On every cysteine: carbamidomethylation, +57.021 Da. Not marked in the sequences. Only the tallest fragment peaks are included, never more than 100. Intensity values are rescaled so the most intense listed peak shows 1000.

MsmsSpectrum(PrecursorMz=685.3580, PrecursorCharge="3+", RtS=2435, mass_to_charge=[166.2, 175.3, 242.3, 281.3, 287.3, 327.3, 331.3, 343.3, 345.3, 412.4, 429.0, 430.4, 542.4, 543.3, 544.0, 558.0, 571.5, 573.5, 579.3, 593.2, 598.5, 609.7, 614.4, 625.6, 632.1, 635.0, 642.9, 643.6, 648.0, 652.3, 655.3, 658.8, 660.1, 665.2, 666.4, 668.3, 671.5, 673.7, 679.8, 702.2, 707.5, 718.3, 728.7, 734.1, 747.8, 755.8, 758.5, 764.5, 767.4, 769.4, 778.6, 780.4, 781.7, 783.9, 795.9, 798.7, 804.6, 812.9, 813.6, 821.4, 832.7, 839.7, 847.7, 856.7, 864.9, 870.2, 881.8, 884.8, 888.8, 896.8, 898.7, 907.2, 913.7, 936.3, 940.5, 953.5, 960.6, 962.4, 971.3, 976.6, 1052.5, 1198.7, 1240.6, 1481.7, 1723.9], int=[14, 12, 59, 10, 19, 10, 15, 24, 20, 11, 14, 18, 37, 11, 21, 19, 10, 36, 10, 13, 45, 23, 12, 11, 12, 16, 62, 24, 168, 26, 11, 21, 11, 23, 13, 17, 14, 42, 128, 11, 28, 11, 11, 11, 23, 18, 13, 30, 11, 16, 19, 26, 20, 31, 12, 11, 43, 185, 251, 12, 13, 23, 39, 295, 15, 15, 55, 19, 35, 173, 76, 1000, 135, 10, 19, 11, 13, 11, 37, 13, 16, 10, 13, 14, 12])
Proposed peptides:
#1 LKTSPNEGLSGNPADIERR: 99%
Modifications: none; Theoretical neutral mass: 2053.0552 Da; Matched intensity: 55%; Backbone bonds with an ion: 8 of 18; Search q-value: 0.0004; Protein: Calcium-transporting ATPase (ATP2B1, A0A6J0S9S0); Organism: Pogona vitticeps; Measured neutral mass: 2053.052 Da; Stretches of unproven order: G8-D15, I16-R19
What each peak is:
b2 242.3
b3 343.3
y15^3+ 542.4
y4 573.5
y12^2+ 642.9
y18^3+ 648.0
parent-H2O^3+ 679.8
y13^2+ 707.5
y14^2+ 764.5
y15^2+ 812.9
y7-NH3 839.7
y16-H2O^2+ 847.7
y7 or y16^2+ 856.7
y17^2+ 907.2
y18^2+ 971.3

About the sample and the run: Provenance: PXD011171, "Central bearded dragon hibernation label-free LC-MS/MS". Sample species: Pogona vitticeps. Digest: trypsin. Instrument | Orbitrap Fusion Lumos. Low-resolution MS/MS; allow 0.5 m/z on fragment masses.